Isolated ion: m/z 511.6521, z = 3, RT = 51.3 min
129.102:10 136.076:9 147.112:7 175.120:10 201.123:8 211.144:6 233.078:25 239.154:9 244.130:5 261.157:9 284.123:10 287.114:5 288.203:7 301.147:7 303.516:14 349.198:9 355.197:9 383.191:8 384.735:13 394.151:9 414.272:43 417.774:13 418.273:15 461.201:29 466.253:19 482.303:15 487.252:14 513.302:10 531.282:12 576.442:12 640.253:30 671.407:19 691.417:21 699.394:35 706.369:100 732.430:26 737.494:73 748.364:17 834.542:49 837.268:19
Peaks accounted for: y_1 +K at 147.112; y_4 +PGL at 414.272; y_7 +PLL at 737.494; y_8 +P at 834.542; y_8^2 at 417.774; b_2 +DK at 244.130; b_4 +KD at 487.252; b_6 +VL at 699.394; y_1-H2O at 129.102; b_3-NH3 at 355.197; a_6 at 671.407
Call: DKKDVLPPLLPGLK [90%]
Theoretical neutral mass: 1531.9338 Da | Precursor mass error: +0.5 ppm | Matched intensity: 37% | Cleavages seen: 6 of 13 | Protein match: Thylakoid membrane protein (CHLRE_16g665250v5, A8JF87) | Organism: Chlamydomonas reinhardtii | Measured neutral mass: 1531.934 Da | Residues the ladder does not order: D1-K2, K3-D4, V5-L6, P8-L10, P11-L13

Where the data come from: Sample source (organism): Chlamydomonas reinhardtii. Protease: trypsin. Instrument | Q Exactive HF.